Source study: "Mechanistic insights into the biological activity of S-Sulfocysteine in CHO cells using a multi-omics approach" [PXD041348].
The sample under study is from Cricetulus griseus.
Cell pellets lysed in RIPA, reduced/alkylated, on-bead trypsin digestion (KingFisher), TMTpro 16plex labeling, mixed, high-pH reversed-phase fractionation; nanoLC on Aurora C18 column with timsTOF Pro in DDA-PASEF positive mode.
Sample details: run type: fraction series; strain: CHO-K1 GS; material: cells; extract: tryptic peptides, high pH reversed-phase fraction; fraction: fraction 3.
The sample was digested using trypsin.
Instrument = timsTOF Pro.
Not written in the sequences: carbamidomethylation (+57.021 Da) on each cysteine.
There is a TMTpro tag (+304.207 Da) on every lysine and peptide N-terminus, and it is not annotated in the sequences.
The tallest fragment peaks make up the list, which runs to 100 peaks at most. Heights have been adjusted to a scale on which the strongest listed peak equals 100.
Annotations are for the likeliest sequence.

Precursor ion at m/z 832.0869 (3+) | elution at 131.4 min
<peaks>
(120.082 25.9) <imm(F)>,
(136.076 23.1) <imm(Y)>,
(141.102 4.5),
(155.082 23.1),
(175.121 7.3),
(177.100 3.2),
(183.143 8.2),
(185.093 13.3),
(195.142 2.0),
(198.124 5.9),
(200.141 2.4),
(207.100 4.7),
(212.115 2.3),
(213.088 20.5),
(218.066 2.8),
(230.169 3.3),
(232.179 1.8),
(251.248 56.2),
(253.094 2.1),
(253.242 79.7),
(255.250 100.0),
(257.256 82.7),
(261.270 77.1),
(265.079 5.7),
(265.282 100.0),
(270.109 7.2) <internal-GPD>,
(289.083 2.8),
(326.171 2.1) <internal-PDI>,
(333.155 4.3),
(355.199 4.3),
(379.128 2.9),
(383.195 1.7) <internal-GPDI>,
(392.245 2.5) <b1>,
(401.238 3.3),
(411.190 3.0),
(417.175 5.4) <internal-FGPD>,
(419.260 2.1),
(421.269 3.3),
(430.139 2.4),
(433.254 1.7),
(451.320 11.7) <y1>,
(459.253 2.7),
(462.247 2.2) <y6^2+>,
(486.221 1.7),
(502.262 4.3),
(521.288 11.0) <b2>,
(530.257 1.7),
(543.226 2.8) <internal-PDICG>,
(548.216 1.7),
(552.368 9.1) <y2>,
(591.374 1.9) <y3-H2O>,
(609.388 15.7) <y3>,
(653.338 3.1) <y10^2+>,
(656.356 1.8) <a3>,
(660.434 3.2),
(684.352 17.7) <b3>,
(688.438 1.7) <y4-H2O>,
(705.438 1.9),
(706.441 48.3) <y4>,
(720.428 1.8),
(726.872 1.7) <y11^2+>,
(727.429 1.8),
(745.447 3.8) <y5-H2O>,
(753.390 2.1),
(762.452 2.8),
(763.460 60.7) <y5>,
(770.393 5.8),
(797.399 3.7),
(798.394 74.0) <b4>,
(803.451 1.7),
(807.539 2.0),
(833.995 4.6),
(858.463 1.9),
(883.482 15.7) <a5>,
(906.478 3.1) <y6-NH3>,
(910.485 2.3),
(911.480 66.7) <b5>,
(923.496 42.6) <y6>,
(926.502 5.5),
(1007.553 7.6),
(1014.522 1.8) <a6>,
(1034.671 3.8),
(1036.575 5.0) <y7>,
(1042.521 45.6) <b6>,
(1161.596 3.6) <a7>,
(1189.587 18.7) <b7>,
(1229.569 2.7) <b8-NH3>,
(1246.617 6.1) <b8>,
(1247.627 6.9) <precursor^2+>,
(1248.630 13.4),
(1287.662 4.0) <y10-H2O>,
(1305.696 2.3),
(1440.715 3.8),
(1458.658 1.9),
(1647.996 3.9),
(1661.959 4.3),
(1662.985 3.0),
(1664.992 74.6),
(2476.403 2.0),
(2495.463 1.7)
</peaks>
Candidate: SEYNIMFGPDICGPGTK (prob. 0.99)
Chemical formula: C98[13C]14H174N22[15N]4O33S2
Monoisotopic mass: 2493.2529 Da
Cleavages seen: 15 of 16
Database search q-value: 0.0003
Precursor neutral mass: 2493.239 Da
Residues whose order the peaks leave open: P9-D10